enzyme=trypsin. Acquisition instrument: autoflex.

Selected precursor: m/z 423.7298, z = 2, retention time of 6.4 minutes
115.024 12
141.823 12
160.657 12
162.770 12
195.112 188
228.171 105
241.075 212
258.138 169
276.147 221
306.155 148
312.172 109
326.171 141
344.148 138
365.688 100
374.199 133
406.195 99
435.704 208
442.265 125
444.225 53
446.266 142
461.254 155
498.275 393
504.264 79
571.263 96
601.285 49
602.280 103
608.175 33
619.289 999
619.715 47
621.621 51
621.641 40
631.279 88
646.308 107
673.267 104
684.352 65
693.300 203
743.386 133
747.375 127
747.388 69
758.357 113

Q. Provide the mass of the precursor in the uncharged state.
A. (m/z − 1.00728) × 2 = 845.445 Da.

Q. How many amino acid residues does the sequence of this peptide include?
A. The peptide is 7 residues long.

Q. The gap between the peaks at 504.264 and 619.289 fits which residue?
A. The spacing of 115.025 matches aspartate (D), whose residue mass is 115.027.

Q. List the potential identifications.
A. VKDVEEK (confidence 90%)

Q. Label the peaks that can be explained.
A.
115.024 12 none
141.823 12 none
160.657 12 none
162.770 12 none
195.112 188 none
228.171 105 b2
241.075 212 none
258.138 169 none
276.147 221 none
306.155 148 none
312.172 109 none
326.171 141 b3-NH3
344.148 138 none
365.688 100 y6-NH3^2+
374.199 133 y6^2+
406.195 99 none
435.704 208 none
442.265 125 b4
444.225 53 none
446.266 142 none
461.254 155 none
498.275 393 none
504.264 79 y4
571.263 96 none
601.285 49 y5-H2O
602.280 103 none
608.175 33 none
619.289 999 y5
619.715 47 none
621.621 51 none
621.641 40 none
631.279 88 none
646.308 107 none
673.267 104 none
684.352 65 none
693.300 203 none
743.386 133 none
747.375 127 none
747.388 69 y6
758.357 113 none

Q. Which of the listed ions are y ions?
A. y4, y5 and y6.

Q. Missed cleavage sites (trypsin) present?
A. missed=1; after K2.

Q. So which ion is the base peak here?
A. Ion: y5. m/z: 619.289. Corresponds to the last 5 residues (DVEEK), charge 1+.

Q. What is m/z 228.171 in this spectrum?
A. The identity of the m/z 228.171 peak is b2: the first 2 residues (VK), charge 1+.